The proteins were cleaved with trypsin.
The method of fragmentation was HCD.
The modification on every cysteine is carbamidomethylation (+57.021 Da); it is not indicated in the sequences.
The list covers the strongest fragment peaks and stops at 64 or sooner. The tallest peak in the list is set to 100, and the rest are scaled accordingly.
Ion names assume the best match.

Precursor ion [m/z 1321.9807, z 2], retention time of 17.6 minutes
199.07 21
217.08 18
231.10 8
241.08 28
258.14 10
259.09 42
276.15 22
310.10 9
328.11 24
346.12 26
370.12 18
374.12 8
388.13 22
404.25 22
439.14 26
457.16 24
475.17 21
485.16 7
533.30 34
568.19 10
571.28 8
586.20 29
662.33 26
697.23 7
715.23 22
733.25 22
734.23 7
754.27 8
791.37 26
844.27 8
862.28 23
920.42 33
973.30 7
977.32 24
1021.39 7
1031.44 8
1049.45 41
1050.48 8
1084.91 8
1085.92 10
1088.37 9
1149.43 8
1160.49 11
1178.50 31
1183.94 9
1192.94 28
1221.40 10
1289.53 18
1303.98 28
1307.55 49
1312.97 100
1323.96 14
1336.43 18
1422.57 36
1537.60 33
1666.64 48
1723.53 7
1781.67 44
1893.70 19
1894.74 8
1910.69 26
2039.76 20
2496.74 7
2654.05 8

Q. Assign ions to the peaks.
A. 276.15 y2; 404.25 y3; 533.30 y4; 662.33 y5; 791.37 y6; 920.42 y7; 1049.45 y8; 1178.50 y9; 1307.55 y10; 1422.57 y11; 1537.60 y12; 1666.64 y13; 1781.67 y14; 1910.69 y15; 2039.76 y16; 1084.91 y17^2; 1149.43 y18^2; 1192.94 y19^2; 259.09 b2; 346.12 b3; 475.17 b4; 733.25 b6; 862.28 b7; 977.32 b8; 1221.40 b10; 1336.43 b11; 1723.53 b14; 258.14 y2-H2O; 1031.44 y8-H2O; 1160.49 y9-H2O; 1289.53 y10-H2O; 1893.70 y15-NH3; 1183.94 y19-H2O^2; 241.08 b2-H2O; 328.11 b3-H2O; 457.16 b4-H2O; 586.20 b5-H2O; 715.23 b6-H2O; 844.27 b7-H2O; 1088.37 b9-H2O; 231.10 a2; 1312.97 precursor-H2O^2; 199.07 int(ES-H2O); 217.08 int(ES); 370.12 int(EEE-H2O); 374.12 int(EED); 388.13 int(EEE)

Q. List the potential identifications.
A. EESEEEEDEDDEEEEEEEKEK
Confidence in the match: 0.99

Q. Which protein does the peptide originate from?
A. Protein DEK (DEK, P35659), residues 30 to 50.

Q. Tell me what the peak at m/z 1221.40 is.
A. m/z 1221.40 is identified as b10, representing the first 10 residues (EESEEEEDED), charge 1+.

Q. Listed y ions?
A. y2, y3, y4, y5, y6, y7, y8, y9, y10, y11, y12, y13, y14, y15, y16, y17, y18 and y19.